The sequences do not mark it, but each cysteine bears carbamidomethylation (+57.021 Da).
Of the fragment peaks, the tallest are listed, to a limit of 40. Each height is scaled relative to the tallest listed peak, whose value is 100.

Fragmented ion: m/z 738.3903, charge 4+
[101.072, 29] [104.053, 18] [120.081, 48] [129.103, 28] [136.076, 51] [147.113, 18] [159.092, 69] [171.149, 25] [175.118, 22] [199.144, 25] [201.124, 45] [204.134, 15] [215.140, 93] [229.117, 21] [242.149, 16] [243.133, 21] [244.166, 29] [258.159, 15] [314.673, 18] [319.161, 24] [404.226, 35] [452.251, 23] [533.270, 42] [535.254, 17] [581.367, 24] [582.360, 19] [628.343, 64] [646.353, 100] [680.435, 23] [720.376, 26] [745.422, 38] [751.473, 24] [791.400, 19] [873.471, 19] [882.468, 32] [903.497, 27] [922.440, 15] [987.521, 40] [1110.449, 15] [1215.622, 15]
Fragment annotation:
- 175.12: y1
- 404.23: y3
- 533.27: y4
- 646.35: y5
- 745.42: y6
- 873.47: y7
- 987.52: y8
- 1215.62: y10
- 199.14: b2
- 582.36: b6
- 882.47: b9
- 628.34: y5-H2O
- 314.67: y5-H2O 2+
- 171.15: a2
- 201.12: int DI-CO
- 215.14: int LE-CO
- 229.12: int DI
- 242.15: int LQ
- 243.13: int LE
- 101.07: imm(Q)
- 159.09: imm(W)
Call: VVLQAANADIQQAWVQDINQVLETQR, probability 90%
Mods: none | Elemental formula: C128H208N38O42 | Precursor mass error: +0.4 ppm | Share of listed intensity explained: 63% | Bonds covered: 11 of 25 | Taxon: Homo sapiens | Neutral mass: 2949.532 Da

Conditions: The sample was obtained from Homo sapiens. Sample conditions: material: kidney tissue; method: LC-MS/MS, Q Exactive HF. Protease: trypsin. The peptide ions were fragmented by HCD.